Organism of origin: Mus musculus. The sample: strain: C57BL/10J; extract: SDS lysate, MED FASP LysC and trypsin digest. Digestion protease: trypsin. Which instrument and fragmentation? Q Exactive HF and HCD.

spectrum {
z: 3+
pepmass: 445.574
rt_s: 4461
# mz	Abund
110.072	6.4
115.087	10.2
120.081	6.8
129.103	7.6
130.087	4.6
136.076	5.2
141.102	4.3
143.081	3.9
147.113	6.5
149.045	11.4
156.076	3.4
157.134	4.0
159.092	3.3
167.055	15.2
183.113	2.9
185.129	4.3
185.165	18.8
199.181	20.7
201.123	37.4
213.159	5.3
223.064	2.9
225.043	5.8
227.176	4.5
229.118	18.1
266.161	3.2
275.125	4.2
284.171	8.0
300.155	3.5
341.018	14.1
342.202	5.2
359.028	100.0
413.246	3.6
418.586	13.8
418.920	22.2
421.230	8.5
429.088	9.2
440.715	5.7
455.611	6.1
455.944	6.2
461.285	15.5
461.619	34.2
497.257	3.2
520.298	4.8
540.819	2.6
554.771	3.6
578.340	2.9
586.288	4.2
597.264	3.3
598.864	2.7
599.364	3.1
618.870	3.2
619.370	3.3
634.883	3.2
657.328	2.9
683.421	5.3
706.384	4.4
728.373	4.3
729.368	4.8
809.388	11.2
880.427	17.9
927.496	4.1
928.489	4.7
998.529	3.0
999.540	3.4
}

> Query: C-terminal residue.
Lysine (K).

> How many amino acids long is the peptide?
Number of residues: 11.

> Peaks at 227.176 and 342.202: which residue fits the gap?
Difference 115.026, in line with aspartate (D) (residue mass 115.027).

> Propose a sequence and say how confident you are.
{"ILDIACWVHHK": 0.99}

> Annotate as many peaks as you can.
immonium H at 110.072; y1-H2O at 129.103; y1-NH3 at 130.087; y1 at 147.113; immonium W at 159.092; a2 at 199.181; b2 at 227.176; y2-H2O at 266.161; y2 at 284.171; internal-DIA at 300.155; b3 at 342.202; y3 at 421.230; y7²⁺ at 440.715; y8²⁺ at 497.257; y4 at 520.298; y9²⁺ at 554.771; y5 at 706.384; y6 at 809.388; y7 at 880.427

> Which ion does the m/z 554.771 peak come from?
m/z 554.771 = y9²⁺; the last 9 residues (DIACWVHHK), charge 2+.